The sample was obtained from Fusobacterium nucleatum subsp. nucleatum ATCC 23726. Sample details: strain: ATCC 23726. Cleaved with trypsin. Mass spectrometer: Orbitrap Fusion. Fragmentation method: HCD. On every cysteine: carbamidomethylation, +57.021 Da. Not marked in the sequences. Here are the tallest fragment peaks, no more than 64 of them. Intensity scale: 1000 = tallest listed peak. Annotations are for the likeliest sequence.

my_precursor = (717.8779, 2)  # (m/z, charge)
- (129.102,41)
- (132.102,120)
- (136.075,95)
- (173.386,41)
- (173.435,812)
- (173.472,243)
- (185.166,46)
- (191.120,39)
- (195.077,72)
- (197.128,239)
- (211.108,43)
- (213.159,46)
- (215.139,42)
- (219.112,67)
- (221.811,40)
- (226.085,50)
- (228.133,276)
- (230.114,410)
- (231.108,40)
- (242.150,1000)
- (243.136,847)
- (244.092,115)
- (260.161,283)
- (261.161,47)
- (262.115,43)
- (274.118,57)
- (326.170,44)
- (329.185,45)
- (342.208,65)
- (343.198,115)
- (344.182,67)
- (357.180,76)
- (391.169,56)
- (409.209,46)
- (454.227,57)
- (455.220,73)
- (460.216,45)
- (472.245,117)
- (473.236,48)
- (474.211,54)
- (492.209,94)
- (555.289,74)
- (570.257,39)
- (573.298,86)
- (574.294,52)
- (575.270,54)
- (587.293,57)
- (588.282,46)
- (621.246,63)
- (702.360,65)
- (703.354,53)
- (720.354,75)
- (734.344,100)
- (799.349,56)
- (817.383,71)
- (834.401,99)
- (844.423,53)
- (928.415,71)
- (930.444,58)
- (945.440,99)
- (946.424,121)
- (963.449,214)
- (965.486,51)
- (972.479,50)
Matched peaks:
132.10 y1 +L
260.16 y2 +Q
230.11 b2 +TQ
343.20 b3 +L
472.25 b4 +E
573.30 b5 +T
720.35 b6 +F
834.40 b7 +N
963.45 b8 +E
242.15 y2-H2O
243.14 y2-NH3
342.21 y3-NH3
326.17 b3-NH3
454.23 b4-H2O
455.22 b4-NH3
817.38 b7-NH3
945.44 b8-H2O
946.42 b8-NH3
344.18 int(LET)
357.18 int(NEL)
492.21 int(ETFN)
Best candidate: TQLETFNELVQL, probability 99%
Modified residues: none; Molecular formula: C64H103N15O22; Calculated monoisotopic mass: 1433.7402 Da; Error: +0.7 ppm; Matched intensity: 53%; Source protein: 2-hydroxyglutaryl-CoA dehydratase D-component (hgdB, D5RC19); Organism: Fusobacterium nucleatum; Measured neutral mass: 1433.741 Da